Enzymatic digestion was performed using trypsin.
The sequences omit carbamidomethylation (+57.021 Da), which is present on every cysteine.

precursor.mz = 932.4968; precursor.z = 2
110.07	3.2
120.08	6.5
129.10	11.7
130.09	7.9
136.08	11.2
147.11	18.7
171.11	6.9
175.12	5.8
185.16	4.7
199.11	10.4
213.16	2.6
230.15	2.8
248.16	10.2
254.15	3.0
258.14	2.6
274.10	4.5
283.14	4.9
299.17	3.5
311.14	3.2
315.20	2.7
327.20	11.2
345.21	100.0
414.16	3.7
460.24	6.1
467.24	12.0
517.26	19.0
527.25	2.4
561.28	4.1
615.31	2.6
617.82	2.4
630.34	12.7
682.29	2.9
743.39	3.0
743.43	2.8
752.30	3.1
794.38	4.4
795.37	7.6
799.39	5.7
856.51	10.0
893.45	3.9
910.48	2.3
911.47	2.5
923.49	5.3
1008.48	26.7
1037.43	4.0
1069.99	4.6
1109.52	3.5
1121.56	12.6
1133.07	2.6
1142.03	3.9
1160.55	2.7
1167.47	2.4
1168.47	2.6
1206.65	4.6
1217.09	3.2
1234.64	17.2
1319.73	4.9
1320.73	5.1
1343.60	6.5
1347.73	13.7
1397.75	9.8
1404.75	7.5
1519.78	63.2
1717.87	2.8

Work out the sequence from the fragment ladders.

The 2+ precursor ion, m/z 932.4968, has neutral mass 1862.979 Da.

y ladder, starting at 19.018 for water plus a proton, read from the C-terminus:
y1 147.11: +128.09 = K
y2 248.16: +101.05 = T
y3 345.21: +97.05 = P
y4 460.24: +115.03 = D
y5 517.26: +57.02 = G
y6 630.34: +113.08 = L/I
y7 743.43: +113.09 = L/I
y8 856.51: +113.08 = L/I
y 1397.75: +541.24 = a gap that this step does not resolve
MH+ - last y ion: 466.24 = a gap that this step does not resolve

b ladder (N-terminus first), start = proton (1.007):
b2 311.14: +310.13 = a gap, perhaps F + Y
b3 467.24: +156.10 = R
b 794.38: +327.14 = a gap that this step does not resolve
b 893.45: +99.07 = V
b 1008.48: +115.03 = D
b 1121.56: +113.08 = L/I
b 1234.64: +113.08 = L/I
b 1347.73: +113.09 = L/I
b 1404.75: +57.02 = G
b 1519.78: +115.03 = D
b 1717.87: +198.09 = a gap, perhaps P + T
From the last b ion to the whole peptide (MH+ - H2O): 128.11 = K

From these steps alone: [gap 310.13]R[gap 327.14]VDLLLGDPTK. Mass does not tell L from I, so L stands for either.

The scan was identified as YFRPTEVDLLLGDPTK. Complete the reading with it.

310.13 = YF (calculated 310.132)
327.14 = PTE (calculated 327.143)
The whole peptide comes to 1862.978 Da, against 1862.979 measured.

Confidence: near certain, 99%
Fragment assignments:
120.08: immonium F
129.10: y1-H2O
130.09: y1-NH3
136.08: immonium Y
147.11: y1
171.11: internal LG
199.11: internal PT
230.15: y2-H2O
248.16: y2
283.14: a2
311.14: b2
327.20: y3-H2O
345.21: y3
460.24: y4
467.24: b3
517.26: y5
561.28: b9(2+)
617.82: b10(2+)
630.34: y6
743.43: y7
794.38: b6
856.51: y8
893.45: b7
923.49: precursor-H2O(2+)
1008.48: b8
1121.56: b9
1206.65: a10
1234.64: b10
1319.73: a11
1320.73: a11 iso1
1347.73: b11
1397.75: y13
1404.75: b12
1519.78: b13
1717.87: b15